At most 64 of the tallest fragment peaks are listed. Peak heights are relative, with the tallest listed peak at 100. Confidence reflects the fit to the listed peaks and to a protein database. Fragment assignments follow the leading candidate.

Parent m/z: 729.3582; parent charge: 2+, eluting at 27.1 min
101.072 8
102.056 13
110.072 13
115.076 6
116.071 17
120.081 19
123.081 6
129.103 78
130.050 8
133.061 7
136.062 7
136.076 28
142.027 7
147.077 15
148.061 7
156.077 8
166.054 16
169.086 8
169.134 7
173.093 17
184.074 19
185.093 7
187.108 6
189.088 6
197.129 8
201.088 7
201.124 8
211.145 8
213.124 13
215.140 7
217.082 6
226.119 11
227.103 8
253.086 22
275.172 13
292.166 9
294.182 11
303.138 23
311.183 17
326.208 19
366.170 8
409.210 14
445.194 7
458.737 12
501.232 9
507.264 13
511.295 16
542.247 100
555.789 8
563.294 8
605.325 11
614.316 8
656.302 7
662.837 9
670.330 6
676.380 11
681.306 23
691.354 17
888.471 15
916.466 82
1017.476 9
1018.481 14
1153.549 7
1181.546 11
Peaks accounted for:
445.194 → y_4
542.247 → y_5
311.183 → b_3
691.354 → b_7
916.466 → b_9
458.737 → b_9^2
507.264 → b_10^2
555.789 → b_11^2
605.325 → b_12^2
662.837 → b_13^2
888.471 → a_9
294.182 → internal PPV
409.210 → internal PPVD
101.072 → immonium Q
102.056 → immonium E
First choice: PGRPGPEPQPPVDD (confidence 99%)
PTMs: none
Elemental formula: C63H96N18O22
Explained intensity: 36%
Bond coverage: 7 of 13
Source protein: Mitochondrial proton/calcium exchanger protein (Letm1, Q9Z2I0)
Location: 503-516
Order taken from the database: P1-R3, P4-E7, P8-Q9

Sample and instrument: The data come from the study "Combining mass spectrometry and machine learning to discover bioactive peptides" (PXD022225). This one is from Mus musculus. Sample details: material: brain; strain: C57BL/KS; genotype: Lepr db/+; health: lean control; time: age 15 weeks. Enzyme field: none; sample not digested. Dissociation method: HCD.